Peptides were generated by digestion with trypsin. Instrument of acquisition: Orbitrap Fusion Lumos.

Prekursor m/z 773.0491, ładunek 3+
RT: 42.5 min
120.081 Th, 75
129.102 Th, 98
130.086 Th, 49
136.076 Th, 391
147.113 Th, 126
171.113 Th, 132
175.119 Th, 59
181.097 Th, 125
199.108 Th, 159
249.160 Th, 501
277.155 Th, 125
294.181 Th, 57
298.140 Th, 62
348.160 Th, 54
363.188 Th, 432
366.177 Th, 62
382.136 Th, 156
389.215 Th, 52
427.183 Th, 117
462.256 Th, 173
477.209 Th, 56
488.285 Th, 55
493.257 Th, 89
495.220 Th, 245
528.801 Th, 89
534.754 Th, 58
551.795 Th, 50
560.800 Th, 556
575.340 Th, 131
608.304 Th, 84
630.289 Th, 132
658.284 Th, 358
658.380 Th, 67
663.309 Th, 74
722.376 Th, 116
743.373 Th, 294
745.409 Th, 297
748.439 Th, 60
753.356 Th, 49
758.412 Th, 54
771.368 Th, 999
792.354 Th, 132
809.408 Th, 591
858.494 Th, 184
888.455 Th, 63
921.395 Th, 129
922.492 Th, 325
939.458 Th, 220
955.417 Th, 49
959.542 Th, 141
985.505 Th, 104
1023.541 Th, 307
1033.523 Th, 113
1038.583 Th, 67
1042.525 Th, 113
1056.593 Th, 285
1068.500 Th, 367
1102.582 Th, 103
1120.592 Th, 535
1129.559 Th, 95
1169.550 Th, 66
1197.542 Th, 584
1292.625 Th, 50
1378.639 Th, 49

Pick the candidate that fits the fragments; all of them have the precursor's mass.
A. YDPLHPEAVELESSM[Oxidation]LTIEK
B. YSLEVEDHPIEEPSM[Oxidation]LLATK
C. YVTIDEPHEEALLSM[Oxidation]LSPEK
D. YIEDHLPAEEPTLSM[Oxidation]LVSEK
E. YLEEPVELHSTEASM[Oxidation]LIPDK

Answer: D

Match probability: 99%
Assignments:
m/z 129.102: y_1-H2O
m/z 130.086: y_1-NH3
m/z 136.076: immonium Y
m/z 147.113: y_1
m/z 171.113: int(PT-CO)
m/z 181.097: int(PT-H2O)
m/z 199.108: int(PT)
m/z 249.160: a_2
m/z 277.155: b_2
m/z 298.140: int(PAE)
m/z 348.160: int(LSM[Oxidation])
m/z 363.188: y_3
m/z 366.177: int(DHL)
m/z 382.136: int(EDH)
m/z 427.183: int(PAEE)
m/z 462.256: y_4
m/z 495.220: int(IEDH)
m/z 528.801: y_10-CH4SO^2+
m/z 534.754: b_9^2+
m/z 551.795: y_10-H2O^2+
m/z 560.800: y_10^2+
m/z 575.340: y_5
m/z 630.289: a_5
m/z 658.284: b_5
m/z 658.380: y_6-CH4SO
m/z 722.376: y_6
m/z 743.373: a_6
m/z 745.409: y_7-CH4SO
m/z 753.356: b_6-H2O
m/z 771.368: b_6
m/z 809.408: y_7
m/z 858.494: y_8-CH4SO
m/z 922.492: y_8
m/z 939.458: b_8
m/z 959.542: y_9-CH4SO
m/z 1023.541: y_9
m/z 1056.593: y_10-CH4SO
m/z 1068.500: b_9
m/z 1102.582: y_10-H2O
m/z 1120.592: y_10
m/z 1169.550: a_10
m/z 1197.542: b_10
Another precursor seems to contribute: KYPVIFFQYSGPGSQQVVDR (3+), giving y_1 175.119, y_3 389.215, b_4 488.285, b_6 748.439, y_8 888.455, y_9 985.505, y_10 1042.525, y_11 1129.559, y_12 1292.625